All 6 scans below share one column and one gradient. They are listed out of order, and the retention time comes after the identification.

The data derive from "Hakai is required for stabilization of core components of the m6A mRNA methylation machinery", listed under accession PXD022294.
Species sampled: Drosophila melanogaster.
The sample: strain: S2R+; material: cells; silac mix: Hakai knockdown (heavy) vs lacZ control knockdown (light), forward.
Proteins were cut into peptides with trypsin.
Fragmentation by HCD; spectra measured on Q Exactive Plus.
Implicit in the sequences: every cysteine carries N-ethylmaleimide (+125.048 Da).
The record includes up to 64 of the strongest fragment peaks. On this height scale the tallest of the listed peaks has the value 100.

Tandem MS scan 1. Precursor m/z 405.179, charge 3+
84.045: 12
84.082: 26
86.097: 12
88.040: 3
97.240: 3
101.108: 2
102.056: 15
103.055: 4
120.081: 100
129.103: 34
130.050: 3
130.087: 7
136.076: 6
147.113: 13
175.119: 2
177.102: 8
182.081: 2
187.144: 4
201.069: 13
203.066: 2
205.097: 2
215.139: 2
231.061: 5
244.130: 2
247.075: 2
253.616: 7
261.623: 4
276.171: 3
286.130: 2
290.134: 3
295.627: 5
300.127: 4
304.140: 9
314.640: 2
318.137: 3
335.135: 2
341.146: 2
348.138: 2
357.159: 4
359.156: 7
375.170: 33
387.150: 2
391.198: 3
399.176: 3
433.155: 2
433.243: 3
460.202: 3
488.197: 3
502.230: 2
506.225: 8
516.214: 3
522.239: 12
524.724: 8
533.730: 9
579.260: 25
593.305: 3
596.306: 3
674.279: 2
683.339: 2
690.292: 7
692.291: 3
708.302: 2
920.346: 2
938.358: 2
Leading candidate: FKDDEGFCK (very high)
Fragment ions: 84.045 -> Imm-E-H2O, 84.082 -> Imm-K-NH3, 88.040 -> Imm-D, 101.108 -> Imm-K, 102.056 -> Imm-E, 120.081 -> Imm-F, 129.103 -> y1-H2O, 130.087 -> y1-NH3, 147.113 -> y1, 177.102 -> internal-GF-CO, 203.066 -> internal-DD-CO, 205.097 -> internal-GF, 231.061 -> internal-DD, 244.130 -> internal-KD, 253.616 -> b4(2+), 261.623 -> y3(2+), 276.171 -> b2, 290.134 -> y4(2+), 318.137 -> b5(2+), 357.159 -> y2-H2O, 359.156 -> internal-KDD, 375.170 -> y2, 391.198 -> b3, 399.176 -> parent-H2O(3+), 433.155 -> internal-GFC, 488.197 -> internal-KDDE, 506.225 -> b4, 522.239 -> y3, 524.724 -> y8-H2O(2+), 533.730 -> y8(2+), 579.260 -> y4, 674.279 -> b6-H2O, 690.292 -> y5-H2O, 692.291 -> b6, 708.302 -> y5, 920.346 -> y7-H2O, 938.358 -> y7
Eluted at 53.4 min

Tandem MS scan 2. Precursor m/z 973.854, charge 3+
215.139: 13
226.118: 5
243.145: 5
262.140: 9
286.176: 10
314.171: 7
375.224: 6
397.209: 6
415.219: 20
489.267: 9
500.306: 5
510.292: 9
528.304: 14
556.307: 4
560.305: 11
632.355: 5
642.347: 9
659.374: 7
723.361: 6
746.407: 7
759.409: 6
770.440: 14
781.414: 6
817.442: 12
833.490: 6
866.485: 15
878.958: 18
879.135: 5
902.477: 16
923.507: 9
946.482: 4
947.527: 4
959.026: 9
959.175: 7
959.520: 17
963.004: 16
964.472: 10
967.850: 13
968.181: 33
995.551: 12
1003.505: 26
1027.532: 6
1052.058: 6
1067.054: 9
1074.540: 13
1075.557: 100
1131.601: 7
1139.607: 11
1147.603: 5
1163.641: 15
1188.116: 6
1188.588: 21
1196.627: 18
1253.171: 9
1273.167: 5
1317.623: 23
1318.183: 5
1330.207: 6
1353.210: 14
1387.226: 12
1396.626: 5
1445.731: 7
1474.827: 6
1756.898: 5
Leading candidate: TIAELNKPGAPAPTLKENAGEASVANLDK (very high)
Fragment ions: 215.139 -> b2, 226.118 -> internal-PGA, 243.145 -> internal-NK, 262.140 -> y2, 286.176 -> b3, 314.171 -> internal-IAE, 375.224 -> y3, 397.209 -> b4-H2O, 415.219 -> b4, 489.267 -> y4, 500.306 -> a5, 510.292 -> b5-H2O, 528.304 -> b5, 560.305 -> y5, 642.347 -> b6, 659.374 -> y6, 723.361 -> y14(2+), 746.407 -> y7, 770.440 -> b7, 817.442 -> y8, 866.485 -> b17(2+), 878.958 -> y17(2+), 902.477 -> y27(3+), 923.507 -> b18(2+), 946.482 -> y9, 959.026 -> b19(2+), 959.520 -> b19(2+) iso1, 963.004 -> y19(2+), 967.850 -> parent-H2O(3+), 968.181 -> parent-NH3(3+), 995.551 -> b10, 1003.505 -> y10, 1052.058 -> b21(2+), 1067.054 -> y22-NH3(2+), 1074.540 -> y11, 1075.557 -> y22(2+), 1139.607 -> y23(2+), 1163.641 -> b12, 1188.116 -> y24-NH3(2+), 1188.588 -> y12, 1196.627 -> y24(2+), 1253.171 -> y25(2+), 1273.167 -> b26(2+), 1317.623 -> y13, 1353.210 -> y27(2+), 1387.226 -> b28(2+), 1445.731 -> y14, 1474.827 -> b15, 1756.898 -> y17
Eluted at 82.4 min

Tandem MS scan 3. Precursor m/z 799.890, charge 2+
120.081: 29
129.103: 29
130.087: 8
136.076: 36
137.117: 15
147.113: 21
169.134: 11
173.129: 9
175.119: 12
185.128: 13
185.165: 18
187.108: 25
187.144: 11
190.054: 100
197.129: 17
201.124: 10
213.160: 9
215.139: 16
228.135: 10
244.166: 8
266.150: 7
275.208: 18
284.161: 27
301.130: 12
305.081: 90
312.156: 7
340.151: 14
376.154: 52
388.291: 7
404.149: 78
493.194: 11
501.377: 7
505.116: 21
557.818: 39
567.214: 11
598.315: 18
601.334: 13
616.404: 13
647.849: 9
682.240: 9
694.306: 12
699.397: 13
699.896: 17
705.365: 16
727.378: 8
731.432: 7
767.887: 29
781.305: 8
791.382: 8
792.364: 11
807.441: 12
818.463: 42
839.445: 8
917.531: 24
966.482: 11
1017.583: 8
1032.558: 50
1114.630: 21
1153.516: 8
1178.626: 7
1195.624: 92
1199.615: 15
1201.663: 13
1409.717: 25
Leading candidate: [+42.0106]-M[+15.9949]DVYDVSDDLIKK (very high)
Fragment ions: 129.103 -> y1-H2O, 130.087 -> y1-NH3, 136.076 -> Imm-Y, 147.113 -> y1, 187.108 -> internal-VS, 190.054 -> b1, 275.208 -> y2, 305.081 -> b2, 340.151 -> b3-CH4SO, 376.154 -> a3, 388.291 -> y3, 404.149 -> b3, 493.194 -> internal-DVYD, 501.377 -> y4, 567.214 -> b4, 598.315 -> y10(2+), 616.404 -> y5, 647.849 -> y11(2+), 682.240 -> b5, 705.365 -> y12(2+), 731.432 -> y6, 767.887 -> parent-CH4SO(2+), 781.305 -> b6, 818.463 -> y7, 917.531 -> y8, 1032.558 -> y9, 1195.624 -> y10, 1409.717 -> y12
Eluted at 103.5 min

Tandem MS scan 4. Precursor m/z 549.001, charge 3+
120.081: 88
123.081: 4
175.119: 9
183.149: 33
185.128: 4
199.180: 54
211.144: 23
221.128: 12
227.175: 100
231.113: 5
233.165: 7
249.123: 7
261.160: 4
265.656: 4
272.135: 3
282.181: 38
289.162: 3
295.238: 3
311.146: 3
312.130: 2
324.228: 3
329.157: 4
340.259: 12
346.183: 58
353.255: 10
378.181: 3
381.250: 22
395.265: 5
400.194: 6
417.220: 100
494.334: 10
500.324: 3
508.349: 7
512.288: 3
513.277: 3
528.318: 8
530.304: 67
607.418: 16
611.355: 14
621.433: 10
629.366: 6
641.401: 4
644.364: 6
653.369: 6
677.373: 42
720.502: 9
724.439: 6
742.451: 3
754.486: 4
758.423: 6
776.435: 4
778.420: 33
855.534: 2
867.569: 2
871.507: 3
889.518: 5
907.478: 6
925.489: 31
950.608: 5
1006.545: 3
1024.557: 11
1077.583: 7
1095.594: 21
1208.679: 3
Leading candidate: LLIPIAVFTFLAGNR (very high)
Fragment ions: 120.081 -> Imm-F, 175.119 -> y1, 183.149 -> internal-IP-CO, 185.128 -> internal-IA, 199.180 -> a2, 211.144 -> internal-IP, 221.128 -> internal-FT-CO, 227.175 -> b2, 231.113 -> internal-FT-H2O, 233.165 -> internal-FL-CO, 249.123 -> internal-FT, 261.160 -> internal-FL, 265.656 -> y5(2+), 272.135 -> y2-NH3, 282.181 -> internal-PIA, 289.162 -> y2, 324.228 -> internal-LIP, 329.157 -> y3-NH3, 340.259 -> b3, 346.183 -> y3, 381.250 -> internal-PIAV, 395.265 -> internal-IPIA, 400.194 -> y4-NH3, 417.220 -> y4, 513.277 -> y5-NH3, 528.318 -> internal-PIAVF, 530.304 -> y5, 621.433 -> b6, 629.366 -> internal-PIAVFT, 644.364 -> y12-H2O(2+), 653.369 -> y12(2+), 677.373 -> y6, 720.502 -> b7, 778.420 -> y7, 867.569 -> b8, 907.478 -> y8-H2O, 925.489 -> y8, 950.608 -> b9-H2O, 1006.545 -> y9-H2O, 1024.557 -> y9, 1077.583 -> y10-H2O, 1095.594 -> y10, 1208.679 -> y11
Eluted at 156.7 min

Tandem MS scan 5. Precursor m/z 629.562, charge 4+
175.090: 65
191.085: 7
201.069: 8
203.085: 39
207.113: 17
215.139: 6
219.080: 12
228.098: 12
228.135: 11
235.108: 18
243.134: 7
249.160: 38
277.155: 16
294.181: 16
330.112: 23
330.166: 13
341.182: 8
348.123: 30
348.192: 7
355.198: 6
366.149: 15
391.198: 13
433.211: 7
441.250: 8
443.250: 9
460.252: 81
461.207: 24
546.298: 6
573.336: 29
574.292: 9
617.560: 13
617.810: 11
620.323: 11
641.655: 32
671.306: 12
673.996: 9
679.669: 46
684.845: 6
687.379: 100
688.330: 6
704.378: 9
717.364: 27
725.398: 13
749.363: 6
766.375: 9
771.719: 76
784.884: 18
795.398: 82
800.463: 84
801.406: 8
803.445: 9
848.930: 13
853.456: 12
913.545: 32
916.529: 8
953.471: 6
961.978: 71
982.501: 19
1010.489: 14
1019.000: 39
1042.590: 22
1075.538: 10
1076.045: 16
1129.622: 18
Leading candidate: MAYINPEKAEEEKEQGNLFFK (very high)
Fragment ions: 175.090 -> a2, 203.085 -> b2, 207.113 -> internal-AY-CO, 228.135 -> internal-IN, 235.108 -> internal-AY, 277.155 -> y2-NH3, 294.181 -> y2, 348.192 -> internal-AYI, 355.198 -> internal-PEK, 366.149 -> b3, 391.198 -> internal-YIN, 441.250 -> y3, 620.323 -> y10(2+), 641.655 -> y16(3+), 679.669 -> y17(3+), 684.845 -> y11(2+), 717.364 -> y18(3+), 725.398 -> y6, 749.363 -> y12(2+), 771.719 -> y19(3+), 784.884 -> y13(2+), 795.398 -> y20(3+), 848.930 -> y14(2+), 853.456 -> y7, 953.471 -> y16-NH3(2+), 961.978 -> y16(2+), 982.501 -> y8, 1010.489 -> y17-NH3(2+), 1019.000 -> y17(2+), 1075.538 -> y18(2+), 1076.045 -> y18(2+) iso1
Eluted at 93.7 min

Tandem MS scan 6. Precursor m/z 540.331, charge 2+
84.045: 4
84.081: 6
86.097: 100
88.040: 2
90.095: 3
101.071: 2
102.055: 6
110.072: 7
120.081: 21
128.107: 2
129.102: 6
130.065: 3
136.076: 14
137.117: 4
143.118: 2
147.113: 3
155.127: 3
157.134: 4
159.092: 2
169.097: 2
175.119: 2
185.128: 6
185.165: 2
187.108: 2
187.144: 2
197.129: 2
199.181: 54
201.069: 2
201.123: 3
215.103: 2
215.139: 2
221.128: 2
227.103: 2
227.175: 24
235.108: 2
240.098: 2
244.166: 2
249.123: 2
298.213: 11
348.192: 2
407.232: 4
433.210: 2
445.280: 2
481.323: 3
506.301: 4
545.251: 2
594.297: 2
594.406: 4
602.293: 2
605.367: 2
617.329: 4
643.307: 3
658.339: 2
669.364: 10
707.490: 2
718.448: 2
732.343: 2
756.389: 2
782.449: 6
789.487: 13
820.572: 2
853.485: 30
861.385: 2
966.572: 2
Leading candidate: IIALYVM[+15.9949]IK (very high)
Fragment ions: 84.081 -> Imm-K-NH3, 86.097 -> Imm-L/I, 129.102 -> y1-H2O, 136.076 -> Imm-Y, 147.113 -> y1, 157.134 -> internal-IA-CO, 185.128 -> internal-IA, 199.181 -> a2, 227.175 -> b2, 298.213 -> b3, 348.192 -> internal-ALY, 407.232 -> y3, 506.301 -> y4, 605.367 -> y5-CH4SO, 669.364 -> y5, 718.448 -> y6-CH4SO, 782.449 -> y6, 789.487 -> y7-CH4SO, 853.485 -> y7, 966.572 -> y8
Eluted at 110.6 min